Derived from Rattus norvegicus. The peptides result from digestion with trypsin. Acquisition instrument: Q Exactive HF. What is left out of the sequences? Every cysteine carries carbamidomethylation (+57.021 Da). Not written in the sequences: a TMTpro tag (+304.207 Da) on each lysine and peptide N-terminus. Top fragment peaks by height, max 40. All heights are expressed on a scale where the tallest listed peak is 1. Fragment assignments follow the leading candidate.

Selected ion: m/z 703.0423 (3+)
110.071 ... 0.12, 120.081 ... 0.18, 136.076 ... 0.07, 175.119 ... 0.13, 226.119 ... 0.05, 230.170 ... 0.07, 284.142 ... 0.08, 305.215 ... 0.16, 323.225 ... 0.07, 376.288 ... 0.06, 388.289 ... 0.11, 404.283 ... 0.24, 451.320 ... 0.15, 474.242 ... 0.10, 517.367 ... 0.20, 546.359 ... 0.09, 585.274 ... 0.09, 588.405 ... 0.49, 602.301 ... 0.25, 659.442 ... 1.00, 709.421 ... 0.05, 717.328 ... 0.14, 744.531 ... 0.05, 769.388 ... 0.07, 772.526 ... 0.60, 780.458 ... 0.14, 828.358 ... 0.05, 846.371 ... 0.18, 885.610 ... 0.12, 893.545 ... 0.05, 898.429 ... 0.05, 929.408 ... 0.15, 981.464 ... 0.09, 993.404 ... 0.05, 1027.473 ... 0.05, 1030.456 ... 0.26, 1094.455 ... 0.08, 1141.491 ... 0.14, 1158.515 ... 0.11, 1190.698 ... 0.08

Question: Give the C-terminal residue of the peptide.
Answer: Arginine, symbol R.

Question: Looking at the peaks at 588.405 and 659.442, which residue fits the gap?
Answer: The spacing comes out at 71.037. That corresponds to alanine (A), residue mass 71.037.

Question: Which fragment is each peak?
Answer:
- y1, 175.119
- y4, 474.242
- y5, 602.301
- y6, 717.328
- y7, 846.371
- y8, 993.404
- y9, 1094.455
- b1, 404.283
- b2, 517.367
- b3, 588.405
- b4, 659.442
- b5, 772.526
- b6, 885.610
- y5-NH3, 585.274
- y7-H2O, 828.358
- y8-CH4SO, 929.408
- y9-CH4SO, 1030.456
- y10-CH4SO, 1158.515
- a1, 376.288
- a5, 744.531
- intact tag, 305.215

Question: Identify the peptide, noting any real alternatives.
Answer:
  VIAALLQTM(ox)EDQGNQR [0.99]

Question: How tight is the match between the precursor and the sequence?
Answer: m/z (calc) = 703.0427; error = -0.6 ppm.

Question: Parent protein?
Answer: Importin 5 (Ipo5, A0ABK0LAL4), residues 587 to 602; the same sequence is also encoded elsewhere (other genes: 1).

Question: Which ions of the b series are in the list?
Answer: b1, b2, b3, b4, b5 and b6.